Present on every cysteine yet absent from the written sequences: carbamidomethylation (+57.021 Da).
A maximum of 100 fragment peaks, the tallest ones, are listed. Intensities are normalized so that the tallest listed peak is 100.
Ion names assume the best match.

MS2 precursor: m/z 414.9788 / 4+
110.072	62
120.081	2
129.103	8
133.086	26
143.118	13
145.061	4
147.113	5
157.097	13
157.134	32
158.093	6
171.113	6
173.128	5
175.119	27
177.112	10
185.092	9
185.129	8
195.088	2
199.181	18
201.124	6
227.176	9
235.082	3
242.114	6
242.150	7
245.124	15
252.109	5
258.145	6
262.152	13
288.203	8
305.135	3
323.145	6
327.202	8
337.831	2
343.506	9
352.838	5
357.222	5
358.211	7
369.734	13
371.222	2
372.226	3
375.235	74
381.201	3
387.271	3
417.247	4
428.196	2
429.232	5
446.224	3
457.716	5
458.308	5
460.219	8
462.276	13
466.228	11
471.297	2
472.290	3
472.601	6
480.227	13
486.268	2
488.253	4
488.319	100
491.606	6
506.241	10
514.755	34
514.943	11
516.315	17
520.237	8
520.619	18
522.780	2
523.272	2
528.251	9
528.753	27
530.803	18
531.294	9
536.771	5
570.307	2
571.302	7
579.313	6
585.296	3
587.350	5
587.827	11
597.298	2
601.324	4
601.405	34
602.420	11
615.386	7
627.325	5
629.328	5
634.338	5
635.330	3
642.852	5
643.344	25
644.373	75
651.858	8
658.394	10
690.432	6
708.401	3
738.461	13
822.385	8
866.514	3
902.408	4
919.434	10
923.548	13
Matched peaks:
* 175.119 = y(1) +R
* 262.152 = y(2) +S
* 375.235 = y(3) +L
* 488.319 = y(4) +I
* 601.405 = y(5) +L
* 738.461 = y(6) +H
* 369.734 = y(6)++
* 866.514 = y(7) +Q
* 923.548 = y(8) +G
* 462.276 = y(8)++
* 530.803 = y(9)++ +H
* 587.827 = y(10)++ +N
* 651.858 = y(11)++ +Q
* 708.401 = y(12)++ +L
* 472.601 = y(12)+++
* 491.606 = y(13)+++ +G
* 520.619 = y(14)+++ +S
* 185.092 = b(2) +PS
* 242.114 = b(3) +G
* 597.298 = b(6) +LQN
* 919.434 = b(9) +HGQ
* 460.219 = b(9)++
* 528.753 = b(10)++ +H
* 352.838 = b(10)+++
* 585.296 = b(11)++ +L
* 158.093 = y(1)-NH3
* 245.124 = y(2)-NH3
* 357.222 = y(3)-H2O
* 358.211 = y(3)-NH3
* 471.297 = y(4)-NH3
* 579.313 = y(10)-NH3++
* 642.852 = y(11)-H2O++
* 643.344 = y(11)-NH3++
* 466.228 = b(5)-NH3
* 902.408 = b(9)-NH3
* 520.237 = b(10)-NH3++
* 157.097 = a(2)
* 143.118 = internal GL-CO
* 145.061 = internal SG
* 171.113 = internal GL
* 173.128 = internal LS-CO
* 195.088 = internal HG
* 199.181 = internal LI-CO
* 201.124 = internal LS
* 227.176 = internal LI
* 242.150 = internal LQ
* 252.109 = internal NH
* 258.145 = internal SGL
* 323.145 = internal HGQ
* 110.072 = immonium H
Possible peptides:
1. PSGLQNHGQHLILSR, probability 99%
PTMs: none
Formula: C71H117N25O21
Calculated monoisotopic mass: 1655.8856 Da
Error: +0.3 ppm
Intensity explained: 62%
Species: Homo sapiens

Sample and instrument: Derived from Homo sapiens. The method of fragmentation was HCD.